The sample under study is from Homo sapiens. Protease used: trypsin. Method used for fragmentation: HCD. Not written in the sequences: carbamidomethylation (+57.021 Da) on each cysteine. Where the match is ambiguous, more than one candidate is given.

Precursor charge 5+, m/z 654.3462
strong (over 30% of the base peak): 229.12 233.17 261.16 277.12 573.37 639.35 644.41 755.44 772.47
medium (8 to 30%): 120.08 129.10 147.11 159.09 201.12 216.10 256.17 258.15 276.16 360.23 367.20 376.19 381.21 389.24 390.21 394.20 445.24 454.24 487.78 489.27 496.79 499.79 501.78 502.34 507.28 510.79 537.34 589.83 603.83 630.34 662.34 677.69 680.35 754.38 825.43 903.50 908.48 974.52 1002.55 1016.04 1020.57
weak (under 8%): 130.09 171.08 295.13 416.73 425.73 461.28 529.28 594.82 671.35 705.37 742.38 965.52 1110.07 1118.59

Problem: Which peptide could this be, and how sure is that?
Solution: EGLSRHVAGLWAGLRETNTTSQMQAALLEK (confidence 0.99)

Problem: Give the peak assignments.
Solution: 644.41 y6, 772.47 y7, 755.44 y7-17, 573.37 y5, 639.35 b12^2, 903.50 y8, 1020.57 b10, 510.79 b10^2, 159.09 imm. W, 454.24 b9^2, 389.24 y3, 974.52 b18^2, 603.83 b11^2, 276.16 y2, 201.12 int LS, 445.24 b9-18^2, 1016.04 b19-18^2, 216.10 int TN, 680.35 b6, 258.15 y2-18, 662.34 b6-18, 501.78 b10-18^2, 908.48 b17-18^2, 390.21 b7^2, 507.28 y9-18^2, 1002.55 b10-18, 630.34 b12-18^2, 129.10 y1-18, 147.11 y1, 381.21 b7-18^2, 256.17 int AAL, 425.73 b8^2, 1110.07 b21-18^2, 1118.59 y10, 130.09 y1-17, 416.73 b8-18^2, 594.82 b11-18^2, 965.52 b18-18^2

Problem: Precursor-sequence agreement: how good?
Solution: theoretical_mz=654.3439; error=+3.6 ppm.